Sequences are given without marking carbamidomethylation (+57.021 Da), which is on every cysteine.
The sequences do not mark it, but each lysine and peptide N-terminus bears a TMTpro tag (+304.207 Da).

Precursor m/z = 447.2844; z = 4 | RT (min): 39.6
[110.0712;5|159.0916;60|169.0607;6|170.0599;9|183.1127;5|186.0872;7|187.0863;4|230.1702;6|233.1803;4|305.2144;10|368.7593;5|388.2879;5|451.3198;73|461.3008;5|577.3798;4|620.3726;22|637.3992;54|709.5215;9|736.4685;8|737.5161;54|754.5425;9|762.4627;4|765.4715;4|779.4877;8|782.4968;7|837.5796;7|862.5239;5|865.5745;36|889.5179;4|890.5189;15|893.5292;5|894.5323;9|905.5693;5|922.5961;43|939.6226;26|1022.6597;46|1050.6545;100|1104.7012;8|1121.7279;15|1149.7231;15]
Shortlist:
1. KQGQVWK - firm, 99%
Formula: C64[13C]21H139N15[15N]6O19 | Precursor mass error: +0.1 ppm | Intensity explained: 78% | Backbone bonds with an ion: 6 of 6 | Species: Rattus norvegicus | Precursor neutral mass: 1785.108 Da | Stretches of unproven order: none
Matched peaks: 159.0916 is imm(W); 186.0872 is int. QG; 305.2144 is whole tag; 451.3198 is y1; 620.3726 is y2-NH3; 637.3992 is y2; 709.5215 is a1; 736.4685 is y3; 737.5161 is b1; 837.5796 is a2; 865.5745 is b2; 905.5693 is b3-NH3; 922.5961 is b3; 1022.6597 is a4; 1050.6545 is b4; 1121.7279 is a5; 1149.7231 is b5

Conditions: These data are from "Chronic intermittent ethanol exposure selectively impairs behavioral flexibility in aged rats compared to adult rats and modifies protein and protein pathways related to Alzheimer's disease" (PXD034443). The sample was taken from Rattus norvegicus. Sample details: material: hippocampus; time: aged (70 weeks old at start); tmt mix: ethanol gavage and water gavage rats; fraction: 20. The peptides come from proteins digested with trypsin. Mass spectrometer used: Q Exactive HF.